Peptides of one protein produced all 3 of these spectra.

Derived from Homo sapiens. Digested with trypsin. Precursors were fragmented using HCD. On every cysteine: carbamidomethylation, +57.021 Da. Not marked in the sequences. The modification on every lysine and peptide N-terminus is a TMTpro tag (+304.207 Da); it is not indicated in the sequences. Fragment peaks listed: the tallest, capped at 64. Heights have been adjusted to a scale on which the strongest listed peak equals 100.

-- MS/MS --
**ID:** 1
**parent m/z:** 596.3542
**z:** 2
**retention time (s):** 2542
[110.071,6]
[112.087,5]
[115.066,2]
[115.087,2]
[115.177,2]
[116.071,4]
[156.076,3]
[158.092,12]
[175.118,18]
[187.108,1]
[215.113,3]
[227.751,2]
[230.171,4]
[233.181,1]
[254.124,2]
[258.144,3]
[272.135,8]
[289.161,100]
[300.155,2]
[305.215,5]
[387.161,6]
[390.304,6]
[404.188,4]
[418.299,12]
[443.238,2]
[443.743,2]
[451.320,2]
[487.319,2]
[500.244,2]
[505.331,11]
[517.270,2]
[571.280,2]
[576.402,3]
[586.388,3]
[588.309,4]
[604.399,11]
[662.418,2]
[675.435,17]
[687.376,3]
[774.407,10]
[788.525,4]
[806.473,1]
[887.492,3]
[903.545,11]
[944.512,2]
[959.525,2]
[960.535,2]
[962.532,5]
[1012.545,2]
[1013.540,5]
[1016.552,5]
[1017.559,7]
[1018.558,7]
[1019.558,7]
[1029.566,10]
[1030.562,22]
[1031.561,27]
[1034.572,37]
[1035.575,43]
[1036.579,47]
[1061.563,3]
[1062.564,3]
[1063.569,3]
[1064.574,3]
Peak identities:
| m/z | ion |
|---|---|
| 175.118 | y1 +R |
| 289.161 | y3 +GG |
| 404.188 | y4 +D |
| 517.270 | y5 +L |
| 588.309 | y6 +A |
| 687.376 | y7 +V |
| 774.407 | y8 +S |
| 418.299 | b1 +L |
| 505.331 | b2 +S |
| 604.399 | b3 +V |
| 675.435 | b4 +A |
| 788.525 | b5 +L |
| 903.545 | b6 +D |
| 158.092 | y1-NH3 |
| 215.113 | y2-NH3 |
| 272.135 | y3-NH3 |
| 387.161 | y4-NH3 |
| 500.244 | y5-NH3 |
| 571.280 | y6-NH3 |
| 487.319 | b2-H2O |
| 586.388 | b3-H2O |
| 390.304 | a1 |
| 576.402 | a3 |
| 187.108 | internal SV |
| 258.144 | internal SVA |
| 300.155 | internal ALD |
| 112.087 | Imm-R-NH3 |
| 305.215 | tag ion |
Possible identities:
#1 LSVALDGGR (firm)

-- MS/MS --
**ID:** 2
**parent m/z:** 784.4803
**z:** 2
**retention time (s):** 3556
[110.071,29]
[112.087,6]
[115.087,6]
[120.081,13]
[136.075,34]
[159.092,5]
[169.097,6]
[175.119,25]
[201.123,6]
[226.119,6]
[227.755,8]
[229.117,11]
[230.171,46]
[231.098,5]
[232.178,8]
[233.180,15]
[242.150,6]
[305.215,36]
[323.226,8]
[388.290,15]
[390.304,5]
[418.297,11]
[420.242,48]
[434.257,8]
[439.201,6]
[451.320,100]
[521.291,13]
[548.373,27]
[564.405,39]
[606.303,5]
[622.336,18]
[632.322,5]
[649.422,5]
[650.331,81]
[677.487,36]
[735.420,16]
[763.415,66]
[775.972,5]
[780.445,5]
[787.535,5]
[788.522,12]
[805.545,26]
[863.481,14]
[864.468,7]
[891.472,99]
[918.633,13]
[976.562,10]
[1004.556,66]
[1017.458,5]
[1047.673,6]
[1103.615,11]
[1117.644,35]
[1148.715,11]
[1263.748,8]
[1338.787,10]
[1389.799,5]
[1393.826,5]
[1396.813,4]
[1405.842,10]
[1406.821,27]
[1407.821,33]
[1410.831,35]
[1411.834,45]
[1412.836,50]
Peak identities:
| m/z | ion |
|---|---|
| 451.320 | y1 +K |
| 564.405 | y2 +L |
| 677.487 | y3 +L |
| 805.545 | y4 +Q |
| 918.633 | y5 +I |
| 1047.673 | y6 +E |
| 1148.715 | y7 +T |
| 420.242 | b1 +D |
| 521.291 | b2 +T |
| 650.331 | b3 +E |
| 763.415 | b4 +I |
| 891.472 | b5 +Q |
| 1004.556 | b6 +L |
| 1117.644 | b7 +L |
| 787.535 | y4-H2O |
| 788.522 | y4-NH3 |
| 632.322 | b3-H2O |
| 622.336 | a3 |
| 735.420 | a4 |
| 863.481 | a5 |
| 976.562 | a6 |
| 775.972 | prec-NH3++ |
| 231.098 | internal TE |
| 242.150 | internal IQ |
| 305.215 | tag ion |
Possible identities:
#1 DTEIQLLK (firm)

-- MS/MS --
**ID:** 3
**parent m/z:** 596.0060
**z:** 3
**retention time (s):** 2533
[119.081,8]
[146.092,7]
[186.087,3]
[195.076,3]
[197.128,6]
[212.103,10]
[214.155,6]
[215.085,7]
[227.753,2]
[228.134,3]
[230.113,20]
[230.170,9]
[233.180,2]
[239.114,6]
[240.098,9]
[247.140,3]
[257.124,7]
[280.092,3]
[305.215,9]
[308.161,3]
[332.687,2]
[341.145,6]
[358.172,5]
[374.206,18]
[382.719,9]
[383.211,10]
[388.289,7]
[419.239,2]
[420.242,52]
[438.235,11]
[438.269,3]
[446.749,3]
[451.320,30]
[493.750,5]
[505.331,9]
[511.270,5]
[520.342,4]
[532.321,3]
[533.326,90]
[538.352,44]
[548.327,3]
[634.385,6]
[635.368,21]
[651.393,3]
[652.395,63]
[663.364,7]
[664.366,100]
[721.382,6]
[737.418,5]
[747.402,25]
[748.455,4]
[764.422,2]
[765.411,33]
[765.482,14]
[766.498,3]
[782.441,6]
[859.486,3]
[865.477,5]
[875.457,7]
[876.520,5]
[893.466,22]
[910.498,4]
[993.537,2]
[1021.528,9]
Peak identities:
| m/z | ion |
|---|---|
| 451.320 | y1 +K |
| 538.352 | y2 +S |
| 652.395 | y3 +N |
| 765.482 | y4 +L |
| 420.242 | b1 +D |
| 533.326 | b2 +I |
| 664.366 | b3 +M |
| 765.411 | b4 +T |
| 893.466 | b5 +Q |
| 1021.528 | b6 +Q |
| 520.342 | y2-H2O |
| 634.385 | y3-H2O |
| 635.368 | y3-NH3 |
| 748.455 | y4-NH3 |
| 876.520 | y5-NH3 |
| 438.269 | y5-H2O++ |
| 747.402 | b4-H2O |
| 875.457 | b5-H2O |
| 505.331 | a2 |
| 737.418 | a4 |
| 865.477 | a5 |
| 993.537 | a6 |
| 212.103 | internal TQ-H2O |
| 228.134 | internal LN |
| 230.113 | internal TQ |
| 257.124 | internal QQ |
| 358.172 | internal TQQ |
| 305.215 | tag ion |
Possible identities:
#1 DIMTQQLNSK (firm)

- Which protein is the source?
  Centrosomal protein of 135 kDa (CEP135, Q66GS9).

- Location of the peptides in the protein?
  LSVALDGGR (244-252), DIMTQQLNSK (989-998), DTEIQLLK (1055-1062).

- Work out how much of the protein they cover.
  2% coverage, from 27 of 1140 residues.